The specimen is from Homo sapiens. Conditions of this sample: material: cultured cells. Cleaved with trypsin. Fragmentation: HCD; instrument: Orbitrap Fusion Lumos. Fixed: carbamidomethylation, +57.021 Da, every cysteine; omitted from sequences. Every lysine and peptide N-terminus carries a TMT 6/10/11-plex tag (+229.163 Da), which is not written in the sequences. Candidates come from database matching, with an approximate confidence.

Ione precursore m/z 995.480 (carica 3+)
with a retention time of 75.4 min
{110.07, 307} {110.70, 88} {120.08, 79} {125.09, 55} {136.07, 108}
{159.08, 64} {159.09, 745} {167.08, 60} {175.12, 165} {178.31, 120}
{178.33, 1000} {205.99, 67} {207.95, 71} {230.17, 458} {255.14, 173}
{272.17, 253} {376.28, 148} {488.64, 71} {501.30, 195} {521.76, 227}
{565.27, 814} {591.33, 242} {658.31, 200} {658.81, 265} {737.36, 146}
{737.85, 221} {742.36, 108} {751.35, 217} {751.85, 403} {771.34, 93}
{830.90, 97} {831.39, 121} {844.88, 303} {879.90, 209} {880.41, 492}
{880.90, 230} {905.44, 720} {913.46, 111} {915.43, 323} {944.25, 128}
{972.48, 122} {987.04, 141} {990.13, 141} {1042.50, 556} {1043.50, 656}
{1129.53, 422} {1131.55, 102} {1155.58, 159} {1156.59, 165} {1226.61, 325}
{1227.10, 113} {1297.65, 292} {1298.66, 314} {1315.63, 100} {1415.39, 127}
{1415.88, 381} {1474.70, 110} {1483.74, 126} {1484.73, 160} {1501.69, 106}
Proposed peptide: RDGPEETDWWWAALHGQEGYVPR
Assignment confidence: near certain, 99%
Calculated mass: 2983.4204 Da
Bonds covered: 13 of 22
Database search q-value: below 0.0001
Protein match: RelA-associated inhibitor (PPP1R13L, Q8WUF5)
Position in protein: 790-812
Observed mass: 2983.418 Da
Assignments: 565.27: b8(2+) | 159.09: imm W | 905.44: y8 | 1043.50: y9 isotope | 1042.50: y9 | 230.17: tag ion | 1129.53: b8 | 1226.61: y11 | 915.43: b13(2+) | 1298.66: y12 isotope | 110.07: imm H | 1297.65: y12 | 658.81: b9(2+) isotope | 272.17: y2 | 591.33: y5 | 521.76: y9(2+) | 751.35: b10(2+) | 879.90: b12(2+) | 658.31: b9(2+) | 501.30: b2 | 255.14: y2-17 | 175.12: y1 | 1156.59: y10 isotope | 1155.58: y10 | 1483.74: y13 | 831.39: y7-17 | 913.46: b6 | 136.07: imm Y | 1501.69: b10 | 1315.63: b9